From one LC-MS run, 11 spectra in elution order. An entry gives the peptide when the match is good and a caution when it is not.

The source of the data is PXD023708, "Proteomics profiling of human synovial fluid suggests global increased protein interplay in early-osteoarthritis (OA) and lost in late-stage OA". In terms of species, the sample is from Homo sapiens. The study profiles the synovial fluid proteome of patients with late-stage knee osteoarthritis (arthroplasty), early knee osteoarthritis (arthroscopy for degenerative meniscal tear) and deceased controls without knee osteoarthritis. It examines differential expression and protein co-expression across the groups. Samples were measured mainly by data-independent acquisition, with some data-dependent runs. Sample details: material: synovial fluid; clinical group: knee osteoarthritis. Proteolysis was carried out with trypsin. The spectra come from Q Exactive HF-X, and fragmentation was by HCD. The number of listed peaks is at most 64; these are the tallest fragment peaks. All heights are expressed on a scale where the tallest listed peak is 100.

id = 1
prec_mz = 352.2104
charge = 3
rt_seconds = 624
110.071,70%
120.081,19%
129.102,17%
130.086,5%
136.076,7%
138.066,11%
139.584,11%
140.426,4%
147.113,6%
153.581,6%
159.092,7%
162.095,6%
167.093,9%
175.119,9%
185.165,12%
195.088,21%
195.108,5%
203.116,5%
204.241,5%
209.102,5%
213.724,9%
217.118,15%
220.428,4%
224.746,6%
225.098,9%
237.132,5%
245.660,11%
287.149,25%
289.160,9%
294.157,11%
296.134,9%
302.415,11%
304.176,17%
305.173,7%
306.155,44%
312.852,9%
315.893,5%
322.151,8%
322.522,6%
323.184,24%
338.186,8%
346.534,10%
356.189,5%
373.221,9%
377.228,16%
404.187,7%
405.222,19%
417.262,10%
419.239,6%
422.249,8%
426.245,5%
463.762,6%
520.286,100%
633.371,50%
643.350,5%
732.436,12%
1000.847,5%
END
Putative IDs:
* KGHVLFRPT, 99%
Formula: C49H79N15O11
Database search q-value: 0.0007
From protein: Inter-alpha-trypsin inhibitor heavy chain H1 (ITIH1, P19827)
Assignments: 110.07 (H immonium), 120.08 (F immonium), 153.58 (b(3)-NH3++), 162.10 (b(3)++), 167.09 (internal-GH-CO), 195.09 (internal-GH), 203.12 (b(4)-NH3++), 217.12 (y(2)), 237.13 (internal-HV), 294.16 (internal-GHV), 304.18 (internal-FR), 305.17 (b(3)-H2O), 306.16 (b(3)-NH3), 323.18 (b(3)), 346.53 (parent-NH3+++), 356.19 (y(3)-NH3), 373.22 (y(3)), 405.22 (b(4)-NH3), 417.26 (internal-LFR), 422.25 (b(4)), 426.25 (y(7)-H2O++), 463.76 (y(8)++), 520.29 (y(4)), 633.37 (y(5)), 732.44 (y(6))

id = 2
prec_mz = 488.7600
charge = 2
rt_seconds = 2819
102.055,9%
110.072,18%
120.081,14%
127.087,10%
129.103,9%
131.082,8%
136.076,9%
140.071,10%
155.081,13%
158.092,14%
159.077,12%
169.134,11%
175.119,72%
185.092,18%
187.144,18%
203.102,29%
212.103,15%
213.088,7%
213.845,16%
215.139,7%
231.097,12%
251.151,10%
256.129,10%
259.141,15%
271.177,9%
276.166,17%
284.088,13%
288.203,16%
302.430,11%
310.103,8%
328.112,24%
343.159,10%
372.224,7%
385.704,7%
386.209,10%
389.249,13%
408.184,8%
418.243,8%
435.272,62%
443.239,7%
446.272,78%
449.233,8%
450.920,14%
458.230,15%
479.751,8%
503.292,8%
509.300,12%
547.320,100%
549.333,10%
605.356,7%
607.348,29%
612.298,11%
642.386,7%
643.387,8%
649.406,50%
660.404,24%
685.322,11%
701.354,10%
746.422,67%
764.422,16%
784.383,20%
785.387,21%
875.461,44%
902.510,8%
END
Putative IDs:
* TED[Dehydrated]TIFLR, 85%
* anything else, 15%
Formula: C44H69N11O14
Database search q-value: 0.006
Assignments: 102.06 (E immonium), 120.08 (F immonium), 158.09 (y(1)-NH3), 175.12 (y(1)), 203.10 (a(2)), 213.09 (b(2)-H2O), 231.10 (b(2)), 271.18 (y(2)-NH3), 288.20 (y(2)), 310.10 (b(3)-H2O), 328.11 (b(3)), 418.24 (y(3)-NH3), 435.27 (y(3)), 479.75 (parent-H2O++), 649.41 (y(5)), 746.42 (y(6)), 784.38 (b(7)-H2O), 875.46 (y(7))

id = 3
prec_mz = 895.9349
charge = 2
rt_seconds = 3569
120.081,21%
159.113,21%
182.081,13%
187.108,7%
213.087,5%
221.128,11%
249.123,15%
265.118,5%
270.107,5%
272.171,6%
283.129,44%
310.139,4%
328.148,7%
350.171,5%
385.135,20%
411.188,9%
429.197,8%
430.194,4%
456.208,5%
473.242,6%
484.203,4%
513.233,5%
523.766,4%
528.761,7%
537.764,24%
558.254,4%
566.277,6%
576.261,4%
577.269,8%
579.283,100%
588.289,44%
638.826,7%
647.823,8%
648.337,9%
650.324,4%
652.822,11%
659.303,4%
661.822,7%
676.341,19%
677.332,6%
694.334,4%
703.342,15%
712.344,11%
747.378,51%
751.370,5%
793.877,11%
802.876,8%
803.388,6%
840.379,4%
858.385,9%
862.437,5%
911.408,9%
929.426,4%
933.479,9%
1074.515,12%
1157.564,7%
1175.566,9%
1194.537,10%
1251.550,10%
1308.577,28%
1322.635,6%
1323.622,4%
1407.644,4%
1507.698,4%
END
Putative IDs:
* SVPPSASHVAPTETFTY, 98%
Formula: C81H119N19O27
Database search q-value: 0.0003
From protein: Ceruloplasmin (CP, P00450)
Assignments: 120.08 (F immonium), 159.11 (a(2)), 182.08 (y(1)), 187.11 (b(2)), 265.12 (y(2)-H2O), 283.13 (y(2)), 310.14 (internal-PTE-H2O), 328.15 (internal-PTE), 350.17 (internal-TFT), 429.20 (internal-PTET), 430.19 (y(3)), 513.23 (y(4)-H2O), 577.27 (internal-PPSASH), 793.88 (y(15)-H2O++), 802.88 (y(15)++), 840.38 (y(7)-H2O), 858.39 (y(7)), 862.44 (b(9)), 911.41 (y(8)-H2O), 929.43 (y(8)), 933.48 (b(10)), 1323.62 (y(12)), 1507.70 (y(14))

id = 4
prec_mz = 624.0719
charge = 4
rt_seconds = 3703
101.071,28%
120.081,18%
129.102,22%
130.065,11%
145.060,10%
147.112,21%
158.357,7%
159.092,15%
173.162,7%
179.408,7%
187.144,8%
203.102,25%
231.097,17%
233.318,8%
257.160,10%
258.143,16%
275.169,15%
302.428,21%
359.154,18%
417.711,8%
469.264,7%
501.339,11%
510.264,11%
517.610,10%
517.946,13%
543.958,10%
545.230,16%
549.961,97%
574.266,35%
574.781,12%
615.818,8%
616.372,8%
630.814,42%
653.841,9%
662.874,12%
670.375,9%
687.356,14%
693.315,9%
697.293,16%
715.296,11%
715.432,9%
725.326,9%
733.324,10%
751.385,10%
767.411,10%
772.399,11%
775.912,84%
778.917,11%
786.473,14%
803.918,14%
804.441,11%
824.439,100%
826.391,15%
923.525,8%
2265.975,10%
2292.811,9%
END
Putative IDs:
* TEQWSTLPPETK[Carbamidomethyl]DHAVDLIQK, 60%
* TEQWSTLPPETKDH[Carbamidomethyl]AVDLIQK, 5%
* TEQWSTLPPETKD[Carbamidomethyl]HAVDLIQK, 5%
* anything else, 30%
The doubt is over which residue is modified.
Assignments (top candidate): 101.07 (Q immonium), 129.10 (y(1)-H2O), 147.11 (y(1)), 159.09 (W immonium), 203.10 (a(2)), 231.10 (b(2)), 257.16 (y(2)-H2O), 258.14 (y(2)-NH3), 275.17 (y(2)), 359.15 (b(3)), 501.34 (y(4)), 517.61 (y(13)+++), 517.95 (y(13)+++ iso1), 545.23 (b(4)), 549.96 (y(14)+++), 616.37 (y(5)), 662.87 (y(11)++), 715.30 (b(6)-H2O), 715.43 (y(6)), 733.32 (b(6)), 767.41 (y(13)-NH3++), 775.91 (y(13)++), 786.47 (y(7)), 824.44 (y(14)++), 923.53 (y(8))

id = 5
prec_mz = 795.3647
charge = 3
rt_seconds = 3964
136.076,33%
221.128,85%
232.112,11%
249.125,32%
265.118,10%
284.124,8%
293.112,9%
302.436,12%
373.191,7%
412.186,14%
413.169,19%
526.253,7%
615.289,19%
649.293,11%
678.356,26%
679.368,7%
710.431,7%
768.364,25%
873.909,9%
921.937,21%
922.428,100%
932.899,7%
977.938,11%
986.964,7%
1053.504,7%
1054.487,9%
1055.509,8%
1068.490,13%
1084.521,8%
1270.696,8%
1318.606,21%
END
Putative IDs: unidentified

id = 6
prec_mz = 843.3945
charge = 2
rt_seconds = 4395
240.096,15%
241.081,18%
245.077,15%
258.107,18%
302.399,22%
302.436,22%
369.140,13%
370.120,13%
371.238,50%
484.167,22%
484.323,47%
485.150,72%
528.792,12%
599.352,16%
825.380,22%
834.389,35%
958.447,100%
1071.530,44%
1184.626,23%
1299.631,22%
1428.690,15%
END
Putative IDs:
* QEEDLIDEDDIPVR, 99%
Formula: C70H112N18O30
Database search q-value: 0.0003
Assignments: 240.10 (b(2)-H2O), 241.08 (b(2)-NH3), 245.08 (internal-ED), 258.11 (b(2)), 369.14 (b(3)-H2O), 370.12 (b(3)-NH3), 371.24 (y(3)), 484.17 (b(4)-H2O), 484.32 (y(4)), 485.15 (b(4)-NH3), 599.35 (y(5)), 834.39 (parent-H2O++), 958.45 (y(8)), 1071.53 (y(9)), 1184.63 (y(10)), 1299.63 (y(11)), 1428.69 (y(12))

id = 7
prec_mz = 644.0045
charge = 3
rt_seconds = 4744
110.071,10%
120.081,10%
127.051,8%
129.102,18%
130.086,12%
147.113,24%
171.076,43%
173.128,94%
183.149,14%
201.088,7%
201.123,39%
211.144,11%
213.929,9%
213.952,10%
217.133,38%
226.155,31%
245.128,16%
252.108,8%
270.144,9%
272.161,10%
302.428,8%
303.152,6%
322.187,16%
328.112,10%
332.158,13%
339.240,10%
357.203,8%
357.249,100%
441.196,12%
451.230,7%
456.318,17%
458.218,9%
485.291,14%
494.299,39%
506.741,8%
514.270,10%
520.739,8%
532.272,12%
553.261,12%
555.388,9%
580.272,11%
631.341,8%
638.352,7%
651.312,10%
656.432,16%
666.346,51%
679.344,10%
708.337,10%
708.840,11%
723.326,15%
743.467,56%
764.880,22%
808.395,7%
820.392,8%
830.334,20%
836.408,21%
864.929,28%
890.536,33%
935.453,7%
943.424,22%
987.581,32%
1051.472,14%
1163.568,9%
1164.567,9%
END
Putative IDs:
* TC[Carbamidomethyl]P[Oxidation]KPDDLPFSTVVPLK, 35%
* TC[Carbamidomethyl]PKP[Oxidation]DDLPFSTVVPLK, 35%
* anything else, 30%
The doubt is over which residue is modified.
Assignments (top candidate): 120.08 (F immonium), 129.10 (y(1)-H2O), 130.09 (y(1)-NH3), 147.11 (y(1)), 328.11 (internal-PDD), 332.16 (internal-PFS), 339.24 (y(3)-H2O), 357.25 (y(3)), 441.20 (internal-PDDL), 456.32 (y(4)), 485.29 (y(9)-H2O++), 494.30 (y(9)++), 520.74 (b(9)++), 532.27 (internal-PFSTV), 555.39 (y(5)), 631.34 (internal-PFSTVV), 656.43 (y(6)), 743.47 (y(7)), 830.33 (b(7)), 890.54 (y(8)), 943.42 (b(8)), 987.58 (y(9))

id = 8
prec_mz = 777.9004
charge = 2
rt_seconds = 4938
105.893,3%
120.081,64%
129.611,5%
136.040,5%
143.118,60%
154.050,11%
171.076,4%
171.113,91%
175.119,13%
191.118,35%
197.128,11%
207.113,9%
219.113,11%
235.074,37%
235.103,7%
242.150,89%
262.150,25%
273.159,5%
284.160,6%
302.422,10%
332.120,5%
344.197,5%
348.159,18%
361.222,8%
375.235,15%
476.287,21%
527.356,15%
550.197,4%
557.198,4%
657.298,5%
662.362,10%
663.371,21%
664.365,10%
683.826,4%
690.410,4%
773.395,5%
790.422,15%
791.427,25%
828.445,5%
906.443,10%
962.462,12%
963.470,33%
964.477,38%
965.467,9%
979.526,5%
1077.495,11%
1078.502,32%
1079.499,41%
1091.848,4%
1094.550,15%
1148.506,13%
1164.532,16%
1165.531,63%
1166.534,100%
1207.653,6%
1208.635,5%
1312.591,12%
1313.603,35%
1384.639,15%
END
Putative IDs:
* SM[Oxidation]IIDGMTYPGIIK, 80%
* anything else, 20%
Assignments: 171.08 (b(2)-CH4SO), 235.07 (b(2)), 284.16 (b(3)-CH4SO), 348.16 (b(3)), 527.36 (y(5)), 690.41 (y(6)), 979.53 (y(9)), 1094.55 (y(10)), 1207.65 (y(11))

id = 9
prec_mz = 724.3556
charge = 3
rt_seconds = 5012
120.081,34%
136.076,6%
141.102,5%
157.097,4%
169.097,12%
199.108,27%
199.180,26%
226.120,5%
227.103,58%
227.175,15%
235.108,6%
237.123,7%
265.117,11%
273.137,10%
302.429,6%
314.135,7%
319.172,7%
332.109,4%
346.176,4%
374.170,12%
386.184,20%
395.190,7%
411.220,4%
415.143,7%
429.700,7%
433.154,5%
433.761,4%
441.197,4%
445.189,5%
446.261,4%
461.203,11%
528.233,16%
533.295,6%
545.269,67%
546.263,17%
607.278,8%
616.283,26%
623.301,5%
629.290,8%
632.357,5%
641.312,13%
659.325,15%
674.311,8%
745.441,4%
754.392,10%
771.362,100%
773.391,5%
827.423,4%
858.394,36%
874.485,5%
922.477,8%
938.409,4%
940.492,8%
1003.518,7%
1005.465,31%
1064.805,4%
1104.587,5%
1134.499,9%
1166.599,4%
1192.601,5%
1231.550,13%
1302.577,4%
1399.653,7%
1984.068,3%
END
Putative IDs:
* ILSDETLPAPEFSPEPESGR, 99%
Formula: C95H147N23O35
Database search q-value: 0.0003
From protein: Alpha-1B-glycoprotein (A1BG, P04217)
Assignments: 120.08 (F immonium), 141.10 (internal-PA-CO), 169.10 (internal-PA), 199.11 (internal-PE-CO), 199.18 (a(2)), 227.10 (internal-PE), 227.18 (b(2)), 235.11 (internal-FS), 273.14 (y(5)++), 314.14 (internal-SPE), 319.17 (y(3)), 332.11 (internal-SDE), 374.17 (internal-PEF), 386.18 (y(7)++), 395.19 (internal-PAPE), 411.22 (b(4)-H2O), 429.70 (y(8)++), 433.15 (internal-SDET), 461.20 (internal-PEFS), 545.27 (y(5)), 607.28 (y(11)-H2O++), 616.28 (y(11)++), 629.29 (internal-PAPEFS), 641.31 (b(6)-H2O), 659.33 (b(6)), 674.31 (y(6)), 754.39 (b(7)-H2O), 771.36 (y(7)), 858.39 (y(8)), 940.49 (b(9)), 1005.47 (y(9)), 1134.50 (y(10)), 1166.60 (b(11)), 1231.55 (y(11)), 1399.65 (y(13))

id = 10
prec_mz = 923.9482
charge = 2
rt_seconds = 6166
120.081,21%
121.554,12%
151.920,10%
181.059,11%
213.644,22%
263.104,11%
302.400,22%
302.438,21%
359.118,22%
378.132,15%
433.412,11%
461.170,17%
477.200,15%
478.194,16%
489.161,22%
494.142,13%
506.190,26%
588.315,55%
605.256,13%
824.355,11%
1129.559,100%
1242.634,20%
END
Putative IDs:
* QDDFVIPDISEPGTWK, 90%
Formula: C84H123N19O28
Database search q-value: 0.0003
Assignments: 120.08 (F immonium), 263.10 (internal-DF), 359.12 (b(3)), 378.13 (internal-DDF), 477.20 (internal-DDFV), 478.19 (a(4)), 489.16 (b(4)-NH3), 506.19 (b(4)), 588.32 (y(5)), 605.26 (b(5)), 1129.56 (y(10)), 1242.63 (y(11))

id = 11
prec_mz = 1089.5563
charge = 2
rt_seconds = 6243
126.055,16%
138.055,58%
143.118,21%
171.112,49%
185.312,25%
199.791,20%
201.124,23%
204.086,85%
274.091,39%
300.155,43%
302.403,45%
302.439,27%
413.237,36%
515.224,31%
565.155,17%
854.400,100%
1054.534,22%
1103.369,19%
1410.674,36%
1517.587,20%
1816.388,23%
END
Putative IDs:
* GIEILNQVQESLPELSNHAS, 90%
Formula: C93H152N26O34
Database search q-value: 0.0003
From protein: Inter-alpha-trypsin inhibitor heavy chain H1 (ITIH1, P19827)
Assignments: 143.12 (a(2)), 171.11 (b(2)), 201.12 (internal-SL), 300.16 (b(3)), 413.24 (b(4)), 515.22 (y(5)), 854.40 (y(8)), 1054.53 (y(10)), 1410.67 (y(13))